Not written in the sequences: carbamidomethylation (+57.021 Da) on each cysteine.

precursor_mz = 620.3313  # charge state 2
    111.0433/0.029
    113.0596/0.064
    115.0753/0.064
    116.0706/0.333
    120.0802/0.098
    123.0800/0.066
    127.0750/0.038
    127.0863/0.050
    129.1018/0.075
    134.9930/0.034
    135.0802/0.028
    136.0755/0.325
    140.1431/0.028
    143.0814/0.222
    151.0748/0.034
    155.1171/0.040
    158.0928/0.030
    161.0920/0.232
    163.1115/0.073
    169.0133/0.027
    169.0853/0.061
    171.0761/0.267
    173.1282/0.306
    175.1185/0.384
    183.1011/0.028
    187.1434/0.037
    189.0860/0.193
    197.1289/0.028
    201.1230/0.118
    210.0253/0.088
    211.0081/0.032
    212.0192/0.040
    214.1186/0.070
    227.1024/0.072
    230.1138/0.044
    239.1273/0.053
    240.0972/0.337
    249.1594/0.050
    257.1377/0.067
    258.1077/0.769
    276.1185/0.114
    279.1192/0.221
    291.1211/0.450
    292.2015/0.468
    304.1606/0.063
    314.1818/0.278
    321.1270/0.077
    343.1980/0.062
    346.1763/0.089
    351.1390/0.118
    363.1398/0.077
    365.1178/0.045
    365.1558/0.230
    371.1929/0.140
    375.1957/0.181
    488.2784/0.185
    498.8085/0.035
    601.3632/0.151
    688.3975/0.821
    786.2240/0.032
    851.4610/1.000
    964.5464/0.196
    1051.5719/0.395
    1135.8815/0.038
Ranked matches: {"STSLYSLLAER": "almost certain, 99%"}
Molecular formula: C54H90N14O19; Calculated mass: 1238.6507 Da; Mass error: -2.1 ppm; Bonds covered: 9 of 10; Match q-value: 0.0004; Order not shown by the fragments: S1-T2
Fragment matches: immonium Y 136.0755, y1-NH3 158.0928, a2 161.0920, b2-H2O 171.0761, internal-SL-CO 173.1282, y1 175.1185, b2 189.0860, internal-SL 201.1230, b3-H2O 258.1077, b3 276.1185, y2 304.1606, b4-H2O 371.1929, y3 375.1957, y4 488.2784, y5 601.3632, y6 688.3975, y7 851.4610, y8 964.5464, y9 1051.5719

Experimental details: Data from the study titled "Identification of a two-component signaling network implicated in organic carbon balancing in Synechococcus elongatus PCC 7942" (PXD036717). This one is from Synechococcus elongatus PCC 7942 = FACHB-805. Recorded for this sample: strain: PCC 7942; material: cells; genotype: sucrose export strain (CscB-SPS); extract: streptavidin-enriched biotinylated proteins; comparison: ManS-APEX2 bait versus parent strain without fusion. The digesting enzyme was trypsin. Spectrometer: Q Exactive. Peaks come from MaxQuant's processed lists, in which most multiply charged fragments are given as 1+.